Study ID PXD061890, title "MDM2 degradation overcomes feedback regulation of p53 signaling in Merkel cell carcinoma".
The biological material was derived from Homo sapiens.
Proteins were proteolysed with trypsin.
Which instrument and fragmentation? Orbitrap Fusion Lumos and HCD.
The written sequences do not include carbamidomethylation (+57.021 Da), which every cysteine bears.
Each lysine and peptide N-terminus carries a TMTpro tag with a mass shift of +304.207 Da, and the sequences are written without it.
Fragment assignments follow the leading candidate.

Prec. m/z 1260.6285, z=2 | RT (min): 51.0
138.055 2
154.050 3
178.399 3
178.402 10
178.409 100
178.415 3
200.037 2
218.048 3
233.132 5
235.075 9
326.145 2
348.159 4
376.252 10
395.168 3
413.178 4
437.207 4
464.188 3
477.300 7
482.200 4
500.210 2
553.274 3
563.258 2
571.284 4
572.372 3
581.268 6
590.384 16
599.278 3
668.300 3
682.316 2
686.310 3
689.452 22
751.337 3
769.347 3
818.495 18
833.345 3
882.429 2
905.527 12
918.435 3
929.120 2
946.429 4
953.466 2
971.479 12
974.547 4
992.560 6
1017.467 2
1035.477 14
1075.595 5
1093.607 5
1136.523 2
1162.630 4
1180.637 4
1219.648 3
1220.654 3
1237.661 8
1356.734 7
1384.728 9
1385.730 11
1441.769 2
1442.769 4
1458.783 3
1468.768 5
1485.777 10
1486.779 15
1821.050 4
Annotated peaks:
437.207 → y4
1035.477 → y12
1136.523 → y13 +T
376.252 → b1 +A
477.300 → b2 +T
590.384 → b3 +L
689.452 → b4 +V
818.495 → b5 +E
905.527 → b6 +S
992.560 → b7 +S
1093.607 → b8 +T
1180.637 → b9 +S
1237.661 → b10 +G
1384.728 → b11 +F
1485.777 → b12 +T
971.479 → y12-CH4SO
1017.467 → y12-H2O
572.372 → b3-H2O
974.547 → b7-H2O
1075.595 → b8-H2O
1162.630 → b9-H2O
1219.648 → b10-H2O
1356.734 → a11
326.145 → internal PGGGG
348.159 → internal SM[+15.9949]I
413.178 → internal PGGGGS
1220.654 → b10-H2O 13C
1385.730 → b11 13C
1486.779 → b12 13C
Match: ATLVESSTSGFTPGGGGSSVSM[+15.9949]IA
Confidence in the match: 95%
Alternative assignments: none
Modified residues: oxidation on M22; Precursor mass error: +1.5 ppm; Explained intensity: 51%; Cleavages seen: 13 of 23; From protein: Nuclear autoantigenic sperm protein (NASP, P49321); Residues: 672-695; Observed mass: 2519.242 Da; Peptide ends: one end was not made by the enzyme